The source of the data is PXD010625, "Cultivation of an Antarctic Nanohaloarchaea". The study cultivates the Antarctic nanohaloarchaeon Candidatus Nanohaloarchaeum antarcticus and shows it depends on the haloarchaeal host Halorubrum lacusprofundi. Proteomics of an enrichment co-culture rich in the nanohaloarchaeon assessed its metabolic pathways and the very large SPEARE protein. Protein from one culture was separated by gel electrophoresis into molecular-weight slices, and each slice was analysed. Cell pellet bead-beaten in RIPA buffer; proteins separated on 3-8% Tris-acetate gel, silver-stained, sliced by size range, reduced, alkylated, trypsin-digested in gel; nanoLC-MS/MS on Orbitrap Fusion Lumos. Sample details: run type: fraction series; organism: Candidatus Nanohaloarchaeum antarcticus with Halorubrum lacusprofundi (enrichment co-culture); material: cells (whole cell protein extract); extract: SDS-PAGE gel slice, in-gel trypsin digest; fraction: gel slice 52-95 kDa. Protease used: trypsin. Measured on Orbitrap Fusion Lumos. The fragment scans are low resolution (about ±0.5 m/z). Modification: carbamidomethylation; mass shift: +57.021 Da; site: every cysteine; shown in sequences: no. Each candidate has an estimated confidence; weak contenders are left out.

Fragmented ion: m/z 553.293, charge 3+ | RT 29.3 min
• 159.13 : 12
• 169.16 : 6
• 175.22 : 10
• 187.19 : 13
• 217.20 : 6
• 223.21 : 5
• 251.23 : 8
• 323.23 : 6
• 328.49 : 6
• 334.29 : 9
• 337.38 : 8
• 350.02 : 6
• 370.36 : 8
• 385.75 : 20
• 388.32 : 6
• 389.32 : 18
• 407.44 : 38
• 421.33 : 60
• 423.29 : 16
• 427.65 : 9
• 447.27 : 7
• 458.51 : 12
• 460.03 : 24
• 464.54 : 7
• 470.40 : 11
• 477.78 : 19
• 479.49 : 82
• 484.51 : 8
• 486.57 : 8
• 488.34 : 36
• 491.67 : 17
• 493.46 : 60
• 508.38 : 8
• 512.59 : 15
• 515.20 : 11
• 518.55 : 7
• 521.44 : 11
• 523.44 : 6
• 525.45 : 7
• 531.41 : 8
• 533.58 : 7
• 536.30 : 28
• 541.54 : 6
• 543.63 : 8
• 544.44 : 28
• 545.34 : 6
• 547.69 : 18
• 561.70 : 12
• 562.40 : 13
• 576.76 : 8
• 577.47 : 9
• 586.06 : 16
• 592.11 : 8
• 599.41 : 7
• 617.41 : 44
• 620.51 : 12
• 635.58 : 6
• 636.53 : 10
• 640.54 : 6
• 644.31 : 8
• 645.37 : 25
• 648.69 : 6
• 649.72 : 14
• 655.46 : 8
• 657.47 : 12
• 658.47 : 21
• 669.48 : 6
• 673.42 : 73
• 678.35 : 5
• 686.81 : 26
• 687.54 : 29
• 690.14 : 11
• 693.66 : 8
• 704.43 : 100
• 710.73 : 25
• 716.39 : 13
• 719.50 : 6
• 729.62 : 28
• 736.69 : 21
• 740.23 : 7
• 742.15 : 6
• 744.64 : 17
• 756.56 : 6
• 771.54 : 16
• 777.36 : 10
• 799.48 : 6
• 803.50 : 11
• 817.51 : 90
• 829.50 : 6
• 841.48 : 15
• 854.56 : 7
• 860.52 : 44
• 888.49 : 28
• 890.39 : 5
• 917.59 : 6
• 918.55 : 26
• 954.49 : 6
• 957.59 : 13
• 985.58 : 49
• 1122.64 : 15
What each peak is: {"175.22": "y1", "389.32": "y3", "488.34": "y4", "617.41": "y5", "704.43": "y6", "817.51": "y7", "888.49": "y8", "985.58": "y9", "493.46": "y9(2+)", "1122.64": "y10", "686.81": "y12(2+)", "736.69": "y13(2+)", "491.67": "y13(3+)", "187.19": "b2", "423.29": "b4", "536.30": "b5", "673.42": "b6", "337.38": "b6(2+)", "385.75": "b7(2+)", "841.48": "b8", "421.33": "b8(2+)", "954.49": "b9", "477.78": "b9(2+)", "521.44": "b10(2+)", "586.06": "b11(2+)", "635.58": "b12(2+)", "599.41": "y5-18", "799.48": "y7-18", "484.51": "y9-18(2+)", "169.16": "b2-18", "655.46": "b6-18", "159.13": "a2", "508.38": "a5", "645.37": "a6", "547.69": "parent-18(3+)"}
Best candidate: DAVHIHPALSEVVDR, high, 99%
Molecular formula: C72H116N22O23
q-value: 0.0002
Precursor neutral mass: 1656.857 Da
Stretches of unproven order: D1-A2, V13-D14